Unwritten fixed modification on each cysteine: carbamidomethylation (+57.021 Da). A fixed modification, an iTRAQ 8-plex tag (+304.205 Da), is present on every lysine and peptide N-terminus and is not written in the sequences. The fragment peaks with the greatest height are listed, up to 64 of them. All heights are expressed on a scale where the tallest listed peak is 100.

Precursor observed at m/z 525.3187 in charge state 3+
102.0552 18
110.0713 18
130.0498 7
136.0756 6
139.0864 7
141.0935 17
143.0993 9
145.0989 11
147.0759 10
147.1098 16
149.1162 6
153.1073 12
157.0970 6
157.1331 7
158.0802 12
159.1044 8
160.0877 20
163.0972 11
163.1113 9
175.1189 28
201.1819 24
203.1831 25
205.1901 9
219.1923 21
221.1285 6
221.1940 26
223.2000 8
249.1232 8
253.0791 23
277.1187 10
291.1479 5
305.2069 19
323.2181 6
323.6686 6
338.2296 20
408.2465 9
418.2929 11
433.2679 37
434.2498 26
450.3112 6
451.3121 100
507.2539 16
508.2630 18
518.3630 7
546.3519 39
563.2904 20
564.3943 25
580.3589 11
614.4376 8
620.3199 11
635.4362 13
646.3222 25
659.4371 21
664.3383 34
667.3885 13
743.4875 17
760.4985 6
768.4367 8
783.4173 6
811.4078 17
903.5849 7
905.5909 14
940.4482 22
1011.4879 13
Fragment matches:
102.0552: imm(E)
433.2679: b1
451.3121: y1
518.3630: a2
546.3519: b2
580.3589: y2
659.4371: b3
667.3885: y3
768.4367: y4
Potential peptides: {"QLLFTSEK": "secure, 99%"}
Precursor mass error: +0.4 ppm
Observed mass: 1572.934 Da
Order not shown by the fragments: none

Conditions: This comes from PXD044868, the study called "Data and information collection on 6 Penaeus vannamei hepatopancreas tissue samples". Sample organism: Penaeus vannamei. The sample: material: hepatopancreas; treatment: white spot syndrome virus infection; time: 12 h post infection. The sample was digested using trypsin. Spectra were acquired on Q Exactive HF.